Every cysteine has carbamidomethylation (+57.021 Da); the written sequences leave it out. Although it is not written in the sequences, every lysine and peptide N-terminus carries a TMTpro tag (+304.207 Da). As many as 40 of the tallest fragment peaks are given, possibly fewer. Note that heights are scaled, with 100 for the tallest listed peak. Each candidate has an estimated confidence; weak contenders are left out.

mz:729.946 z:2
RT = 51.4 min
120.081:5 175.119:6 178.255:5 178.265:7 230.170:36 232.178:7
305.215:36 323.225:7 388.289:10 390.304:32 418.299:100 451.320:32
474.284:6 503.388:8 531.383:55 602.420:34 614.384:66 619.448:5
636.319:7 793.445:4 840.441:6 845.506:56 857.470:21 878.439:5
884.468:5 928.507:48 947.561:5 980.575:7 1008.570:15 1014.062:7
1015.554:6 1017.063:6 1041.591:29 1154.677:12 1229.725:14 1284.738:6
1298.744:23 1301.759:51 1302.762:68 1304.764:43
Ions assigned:
y1: 451.32
y2: 614.38
y4: 857.47
y5: 928.51
y6: 1041.59
b1: 418.30
b2: 531.38
b3: 602.42
b5: 845.51
b6: 1008.57
y4-17: 840.44
a1: 390.30
a2: 503.39
a6: 980.58
intact tag: 305.22
Candidate: LIAQDYK
Reliability: 60%
Other candidates: LLAQDYK (prob. 35%)
I/L variants: identical fragment masses.
Measured neutral mass: 1457.877 Da

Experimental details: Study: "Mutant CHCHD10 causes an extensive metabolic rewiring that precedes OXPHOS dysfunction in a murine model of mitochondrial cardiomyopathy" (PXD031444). The sample was obtained from Mus musculus. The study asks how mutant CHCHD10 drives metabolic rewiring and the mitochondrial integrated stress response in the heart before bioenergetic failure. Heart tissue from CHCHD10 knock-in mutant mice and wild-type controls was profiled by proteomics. Sample details: material: heart. The digesting enzyme was trypsin. Fragment spectra were generated by HCD and measured on Orbitrap Fusion Lumos.